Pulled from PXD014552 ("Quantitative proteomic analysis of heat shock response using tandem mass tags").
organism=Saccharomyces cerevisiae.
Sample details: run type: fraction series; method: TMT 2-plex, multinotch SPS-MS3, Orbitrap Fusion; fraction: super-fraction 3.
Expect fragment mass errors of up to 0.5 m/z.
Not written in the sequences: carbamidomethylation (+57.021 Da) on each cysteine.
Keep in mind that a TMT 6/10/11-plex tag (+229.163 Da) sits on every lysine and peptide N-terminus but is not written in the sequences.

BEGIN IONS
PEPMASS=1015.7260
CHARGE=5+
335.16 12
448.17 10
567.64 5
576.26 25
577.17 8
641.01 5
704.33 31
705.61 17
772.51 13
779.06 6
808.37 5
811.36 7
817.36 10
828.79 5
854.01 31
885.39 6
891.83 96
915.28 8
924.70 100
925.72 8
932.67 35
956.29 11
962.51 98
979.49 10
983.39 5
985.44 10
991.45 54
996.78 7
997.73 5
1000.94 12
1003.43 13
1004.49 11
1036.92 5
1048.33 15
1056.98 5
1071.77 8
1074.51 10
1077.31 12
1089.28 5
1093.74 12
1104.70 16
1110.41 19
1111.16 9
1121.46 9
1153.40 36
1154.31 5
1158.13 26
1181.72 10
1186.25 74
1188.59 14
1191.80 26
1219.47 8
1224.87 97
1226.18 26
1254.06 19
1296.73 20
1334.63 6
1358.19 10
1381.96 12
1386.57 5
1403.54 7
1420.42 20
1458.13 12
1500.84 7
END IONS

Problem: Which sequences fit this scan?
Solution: NVPVRDGVTIEFSTNVKDEIVLSGNSVEDVSQNAADLQQICR - 99%

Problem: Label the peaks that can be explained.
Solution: 335.16 = y(2), 448.17 = y(3), 576.26 = y(4), 577.17 = y(4)+i, 641.01 = b(10)^2, 704.33 = y(5), 705.61 = b(11)^2, 779.06 = b(12)^2, 817.36 = y(6), 924.70 = b(21)^3, 962.51 = b(22)^3, 979.49 = b(16)^2, 985.44 = y(8)-H2O, 991.45 = b(23)^3, 1003.43 = y(8), 1048.33 = b(25)^3, 1074.51 = y(9), 1077.31 = b(26)^3, 1110.41 = b(27)^3, 1153.40 = b(28)^3, 1158.13 = b(17)^2, 1188.59 = y(10), 1191.80 = b(29)^3, 1224.87 = b(30)^3, 1296.73 = b(32)^3, 1358.19 = b(34)^3, 1381.96 = b(35)^3, 1403.54 = y(12), 1420.42 = b(36)^3, 1458.13 = b(37)^3

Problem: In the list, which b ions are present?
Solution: b10, b11, b12, b16, b17, b21, b22, b23, b25, b26, b27, b28, b29, b30, b32, b34, b35, b36 and b37.

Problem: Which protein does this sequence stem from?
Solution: Large ribosomal subunit protein uL6A (RPL9A, P05738), residues 125 to 166; it is shared, with other genes numbering 1.

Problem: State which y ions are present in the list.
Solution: y2, y3, y4, y5, y6, y8, y9, y10 and y12.